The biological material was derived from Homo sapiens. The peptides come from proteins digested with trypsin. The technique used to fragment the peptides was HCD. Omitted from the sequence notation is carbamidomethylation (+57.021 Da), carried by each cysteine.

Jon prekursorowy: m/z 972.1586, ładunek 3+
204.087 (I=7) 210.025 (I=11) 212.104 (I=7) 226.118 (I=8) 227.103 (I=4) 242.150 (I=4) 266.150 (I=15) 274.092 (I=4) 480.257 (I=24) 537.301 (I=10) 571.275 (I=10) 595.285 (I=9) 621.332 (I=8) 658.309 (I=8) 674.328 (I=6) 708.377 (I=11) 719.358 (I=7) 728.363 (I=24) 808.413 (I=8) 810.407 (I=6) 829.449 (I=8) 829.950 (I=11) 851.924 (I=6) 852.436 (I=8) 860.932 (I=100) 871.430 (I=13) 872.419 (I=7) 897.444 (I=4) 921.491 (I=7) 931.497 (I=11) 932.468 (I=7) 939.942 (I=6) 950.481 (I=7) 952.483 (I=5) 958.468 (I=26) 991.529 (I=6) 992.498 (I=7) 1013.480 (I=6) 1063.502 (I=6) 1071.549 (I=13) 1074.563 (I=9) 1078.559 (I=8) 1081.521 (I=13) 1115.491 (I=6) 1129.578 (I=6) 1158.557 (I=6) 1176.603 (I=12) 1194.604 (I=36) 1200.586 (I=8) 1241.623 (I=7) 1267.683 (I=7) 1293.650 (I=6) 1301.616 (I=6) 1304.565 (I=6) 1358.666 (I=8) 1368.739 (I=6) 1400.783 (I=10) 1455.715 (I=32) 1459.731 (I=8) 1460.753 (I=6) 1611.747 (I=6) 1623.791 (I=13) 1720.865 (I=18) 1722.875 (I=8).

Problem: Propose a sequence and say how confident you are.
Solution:
#1 GTDPSLSPSPAALPPAPGTELSYLN(+0.98)GTFR | 0.99

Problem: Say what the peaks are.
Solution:
- 860.932: y16^2
- 1194.604: b13
- 1455.715: y13
- 958.468: y8
- 728.363: y13^2
- 480.257: y4
- 1720.865: y16
- 266.150: int PPA
- 1071.549: y9
- 1081.521: b12
- 1623.791: y15
- 871.430: y7
- 1176.603: b13-18
- 708.377: y6
- 537.301: int PSPAAL
- 571.275: b6
- 595.285: y5
- 1358.666: y12
- 1459.731: b16
- 226.118: int APG
- 658.309: b7
- 1200.586: y10
- 719.358: y13-18^2
- 1301.616: y11
- 851.924: y16-18^2
- 1063.502: b12-18

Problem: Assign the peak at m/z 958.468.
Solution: For m/z 958.468, the assignment is y8: the last 8 residues (SYLNGTFR), charge 1+.

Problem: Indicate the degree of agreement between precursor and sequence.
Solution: The mass error is +4.9 ppm, as the calculated m/z is 972.1538.

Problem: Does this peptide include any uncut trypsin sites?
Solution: Missed cleavages: none.